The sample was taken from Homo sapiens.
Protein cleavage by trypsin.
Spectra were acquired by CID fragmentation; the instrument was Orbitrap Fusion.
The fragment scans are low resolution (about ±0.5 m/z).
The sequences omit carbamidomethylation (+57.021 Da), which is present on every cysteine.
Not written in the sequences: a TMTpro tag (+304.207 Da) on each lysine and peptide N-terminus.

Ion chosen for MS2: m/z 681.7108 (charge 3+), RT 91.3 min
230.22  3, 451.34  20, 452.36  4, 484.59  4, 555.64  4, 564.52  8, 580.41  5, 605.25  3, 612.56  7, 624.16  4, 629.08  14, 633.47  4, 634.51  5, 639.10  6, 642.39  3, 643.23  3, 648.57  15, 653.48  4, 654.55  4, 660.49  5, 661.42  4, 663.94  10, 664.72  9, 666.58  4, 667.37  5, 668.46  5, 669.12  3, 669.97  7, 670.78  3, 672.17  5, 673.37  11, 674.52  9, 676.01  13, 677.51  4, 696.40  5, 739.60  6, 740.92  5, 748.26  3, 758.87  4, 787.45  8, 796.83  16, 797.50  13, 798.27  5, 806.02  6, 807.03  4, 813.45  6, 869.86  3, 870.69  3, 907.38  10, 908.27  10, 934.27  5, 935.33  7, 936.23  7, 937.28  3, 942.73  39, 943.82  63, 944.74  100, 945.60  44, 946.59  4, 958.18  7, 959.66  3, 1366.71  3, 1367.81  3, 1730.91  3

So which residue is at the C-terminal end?
Lysine (K)

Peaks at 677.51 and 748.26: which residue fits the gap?
It works out to 70.75, which fits alanine (A) (residue mass 71.04).

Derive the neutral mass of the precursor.
2042.111 Da, found by subtracting 1.00728 from the m/z and multiplying the difference by 3.

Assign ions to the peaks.
451.34 y1; 796.83 b12^2+; 648.57 b9^2+; 676.01 prec-H2O^3+; 813.45 y12^2+; 580.41 y2; 660.49 y3-NH3; 696.40 b3; 452.36 y1 isotope; 677.51 y3; 1366.71 b10; 748.26 y4; 1367.81 b10 isotope

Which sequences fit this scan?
{"LYDRDVASAAPEK": "99%"}

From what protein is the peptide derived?
Polymerase delta-interacting protein 2 (POLDIP2, Q9Y2S7), residues 102 to 114.

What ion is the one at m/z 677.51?
Peak at m/z 677.51, assigned y3: the last 3 residues (PEK), charge 1+.